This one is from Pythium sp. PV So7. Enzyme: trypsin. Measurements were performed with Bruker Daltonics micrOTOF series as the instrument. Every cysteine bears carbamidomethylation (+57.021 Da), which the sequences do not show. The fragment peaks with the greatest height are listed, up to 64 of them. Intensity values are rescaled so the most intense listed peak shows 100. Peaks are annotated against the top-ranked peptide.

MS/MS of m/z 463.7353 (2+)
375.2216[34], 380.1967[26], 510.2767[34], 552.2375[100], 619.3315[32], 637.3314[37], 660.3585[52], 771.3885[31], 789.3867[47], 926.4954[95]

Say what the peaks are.
375.2216  y3 +LDK
660.3585  y6 +LGD
789.3867  y7 +E
380.1967  b3 +HEL
552.2375  b5 +GD
771.3885  y7-H2O

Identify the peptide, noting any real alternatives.
HELGDLDK
Reliability: high

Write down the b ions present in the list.
b3 and b5.

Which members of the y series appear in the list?
y3, y6 and y7.

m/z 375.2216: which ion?
What appears at m/z 375.2216 is y3, namely the last 3 residues (LDK), charge 1+.

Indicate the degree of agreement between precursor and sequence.
From the calculated m/z, 463.7325, an error of +6.0 ppm follows.